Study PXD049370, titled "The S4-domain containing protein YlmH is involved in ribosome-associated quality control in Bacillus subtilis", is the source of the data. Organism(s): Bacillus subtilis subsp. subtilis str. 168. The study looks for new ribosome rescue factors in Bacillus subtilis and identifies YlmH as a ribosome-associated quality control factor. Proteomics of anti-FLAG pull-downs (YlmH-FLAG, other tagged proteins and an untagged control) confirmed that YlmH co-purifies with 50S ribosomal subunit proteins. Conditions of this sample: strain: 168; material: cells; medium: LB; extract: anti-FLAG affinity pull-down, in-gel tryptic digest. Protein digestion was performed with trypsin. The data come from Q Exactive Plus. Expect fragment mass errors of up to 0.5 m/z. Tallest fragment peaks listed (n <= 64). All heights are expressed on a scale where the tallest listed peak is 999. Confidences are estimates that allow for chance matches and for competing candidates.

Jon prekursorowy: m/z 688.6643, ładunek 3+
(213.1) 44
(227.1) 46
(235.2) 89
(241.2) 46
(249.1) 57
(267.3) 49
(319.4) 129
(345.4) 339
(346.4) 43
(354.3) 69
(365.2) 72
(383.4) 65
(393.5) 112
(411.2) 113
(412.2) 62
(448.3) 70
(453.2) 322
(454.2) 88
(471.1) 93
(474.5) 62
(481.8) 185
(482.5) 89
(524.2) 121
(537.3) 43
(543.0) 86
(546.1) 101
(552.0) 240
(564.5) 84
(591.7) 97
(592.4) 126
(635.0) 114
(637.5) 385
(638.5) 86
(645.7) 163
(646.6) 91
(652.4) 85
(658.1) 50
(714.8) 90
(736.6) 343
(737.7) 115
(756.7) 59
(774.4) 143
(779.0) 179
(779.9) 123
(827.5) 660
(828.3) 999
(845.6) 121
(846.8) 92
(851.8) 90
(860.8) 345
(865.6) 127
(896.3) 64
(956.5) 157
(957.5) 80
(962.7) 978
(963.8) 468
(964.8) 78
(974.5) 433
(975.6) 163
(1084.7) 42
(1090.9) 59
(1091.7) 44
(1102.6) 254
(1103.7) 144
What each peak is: 345.4 y3 +LRG, 474.5 y4 +E, 637.5 y5 +Y, 319.4 y5^2, 736.6 y6 +V, 865.6 y7 +E, 962.7 y8 +P, 1090.9 y9 +K, 546.1 y9^2, 779.0 y13^2, 827.5 y14^2 +P, 896.3 y15^2 +H, 411.2 b4, 774.4 b7 +PHE, 845.6 b8 +A, 974.5 b9 +Q[Deamidated], 1102.6 b10 +K, 552.0 b10^2, 714.8 b13^2 +PEV, 860.8 b15^2 +YE, 956.5 b9-H2O, 1084.7 b10-H2O, 543.0 b10-H2O^2, 383.4 a4, 638.5 y5 isotope, 737.7 y6 isotope, 957.5 b9-H2O isotope, 963.8 y8 isotope, 975.6 b9 isotope, 1091.7 y9 isotope, 1103.7 b10 isotope
Top hit: GSEHPHEAQ[Deamidated]KPEVYELRG (fairly confident)
Modified residues: deamidation on Q9 | Elemental formula: C89H134N26O31 | Monoisotopic mass: 2062.9708 Da | Error: +0.1 ppm | Protein: Large ribosomal subunit protein uL13 (rplM, P70974) | Protein positions: 128-145 | Stretches of unproven order: G1-E3, H6-E7, L16-G18